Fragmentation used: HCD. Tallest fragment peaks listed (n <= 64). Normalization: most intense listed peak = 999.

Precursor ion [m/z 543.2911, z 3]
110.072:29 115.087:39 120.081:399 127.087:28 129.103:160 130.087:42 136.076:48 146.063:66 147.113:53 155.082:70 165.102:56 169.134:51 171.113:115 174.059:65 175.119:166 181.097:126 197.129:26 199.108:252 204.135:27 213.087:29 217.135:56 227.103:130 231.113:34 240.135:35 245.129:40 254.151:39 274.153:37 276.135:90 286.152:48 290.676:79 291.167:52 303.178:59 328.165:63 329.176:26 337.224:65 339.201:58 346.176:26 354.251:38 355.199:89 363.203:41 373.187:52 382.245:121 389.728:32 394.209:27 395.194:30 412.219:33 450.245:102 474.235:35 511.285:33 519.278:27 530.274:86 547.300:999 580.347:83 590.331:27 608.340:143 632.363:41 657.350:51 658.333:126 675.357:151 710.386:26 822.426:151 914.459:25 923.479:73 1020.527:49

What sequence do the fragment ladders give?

From precursor m/z 543.2911 and charge 3+, the neutral mass comes to 1626.851 Da.

y series | from C-terminus | start H2O + H+ (19.018):
y1 175.119: +156.101 = R
y2 303.178: +128.059 = Q
y3 450.245: +147.067 = F
y4 547.300: +97.055 = P
y5 675.357: +128.057 = Q
y6 822.426: +147.069 = F
y7 923.479: +101.053 = T
y8 1020.527: +97.048 = P
End of the y ladder to MH+: 607.33 = a gap, left open

b series read N-terminus first; origin at a proton (1.007):
b2 227.103: +226.096 = perhaps E + P (order unknown)
b3 355.199: +128.096 = K
b4 412.219: +57.020 = G
b6 608.340: +196.121 = perhaps P + V (order unknown)

That gives [226.096]KG[196.121]PTFQPFQR; these steps do not settle the rest.

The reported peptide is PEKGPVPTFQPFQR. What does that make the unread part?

The gap of 226.096 is PE, calculated 226.095.
The gap of 196.121 is PV, calculated 196.121.
Calculated mass 1626.852 Da; observed 1626.851 Da.

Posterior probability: 99%
Peak assignments: {"F immonium": 120.081, "internal-GP-CO": 127.087, "internal-GP": 155.082, "internal-PV-CO": 169.134, "y1": 175.119, "internal-PV": 197.129, "a2": 199.108, "internal-PF-CO": 217.135, "b2": 227.103, "internal-PF": 245.129, "internal-GPV": 254.151, "y4++": 274.153, "internal-FQ": 276.135, "y2-NH3": 286.152, "y2": 303.178, "internal-PTF-H2O": 328.165, "internal-PTF": 346.176, "b3": 355.199, "internal-FQP": 373.187, "internal-KGPV": 382.245, "b4-H2O": 394.209, "b4-NH3": 395.194, "b4": 412.219, "y3": 450.245, "internal-PTFQ": 474.235, "y4-NH3": 530.274, "y4": 547.300, "a6": 580.347, "b6-H2O": 590.331, "b6": 608.340, "y5-NH3": 658.333, "y5": 675.357, "y6": 822.426, "y7": 923.479, "y8": 1020.527}